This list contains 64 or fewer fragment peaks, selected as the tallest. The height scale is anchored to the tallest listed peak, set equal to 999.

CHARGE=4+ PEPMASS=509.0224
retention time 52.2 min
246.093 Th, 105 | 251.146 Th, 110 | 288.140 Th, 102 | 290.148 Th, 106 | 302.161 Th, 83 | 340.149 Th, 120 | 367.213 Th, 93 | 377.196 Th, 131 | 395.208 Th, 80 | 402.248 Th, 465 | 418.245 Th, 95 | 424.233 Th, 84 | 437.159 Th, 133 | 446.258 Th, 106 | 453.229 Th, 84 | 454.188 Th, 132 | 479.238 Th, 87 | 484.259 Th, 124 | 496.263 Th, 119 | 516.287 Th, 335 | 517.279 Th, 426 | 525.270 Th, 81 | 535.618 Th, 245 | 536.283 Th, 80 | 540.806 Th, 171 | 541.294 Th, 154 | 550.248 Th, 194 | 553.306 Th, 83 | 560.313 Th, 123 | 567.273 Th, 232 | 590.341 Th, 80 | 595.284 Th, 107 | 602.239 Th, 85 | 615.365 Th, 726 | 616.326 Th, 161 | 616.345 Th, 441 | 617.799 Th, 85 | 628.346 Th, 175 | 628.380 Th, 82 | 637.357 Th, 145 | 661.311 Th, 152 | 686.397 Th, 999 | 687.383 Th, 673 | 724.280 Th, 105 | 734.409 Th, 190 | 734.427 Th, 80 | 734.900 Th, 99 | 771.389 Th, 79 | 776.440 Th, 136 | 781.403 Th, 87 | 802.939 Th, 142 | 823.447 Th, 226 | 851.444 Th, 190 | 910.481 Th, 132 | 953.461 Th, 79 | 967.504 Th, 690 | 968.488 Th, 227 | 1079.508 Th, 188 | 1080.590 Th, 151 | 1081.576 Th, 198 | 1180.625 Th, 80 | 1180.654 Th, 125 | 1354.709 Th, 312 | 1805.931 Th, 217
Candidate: INMAHLC(+71.04)VIGSHAVNGVAR - secure, 99%
PTMs: propionamide on C7; Molecular formula: C86H145N29O24S2; Mass error: +7.2 ppm; Matched intensity: 45%; Cleavages seen: 11 of 18; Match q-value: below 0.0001; Protein: Glycogen phosphorylase, brain form (PYGB, P11216); Location: 440-458; Precursor neutral mass: 2032.060 Da; Order not fixed by the main ion series: I1-N2, M3-H5, L6-C7, G16-R19
Explained peaks:
m/z 246.093: internal NM
m/z 288.140: internal LC(+71.04)
m/z 395.208: internal IGSH
m/z 402.248: y4
m/z 453.229: internal MAHL
m/z 454.188: internal NMAH
m/z 484.259: y10^2
m/z 516.287: y5
m/z 525.270: b9-NH3^2
m/z 540.806: y11^2
m/z 550.248: b5-NH3
m/z 567.273: b5
m/z 590.341: y12^2
m/z 615.365: y6
m/z 686.397: y7
m/z 823.447: y8
m/z 910.481: y9
m/z 953.461: b8
m/z 967.504: y10
m/z 1080.590: y11
m/z 1805.931: y17

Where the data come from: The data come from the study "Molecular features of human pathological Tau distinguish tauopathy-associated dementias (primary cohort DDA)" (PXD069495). Species sampled: Homo sapiens. Conditions of this sample: material: cerebral cortex; clinical group: chronic traumatic encephalopathy; extract: sarkosyl-insoluble fraction. Digestion: trypsin. Spectra from timsTOF Pro.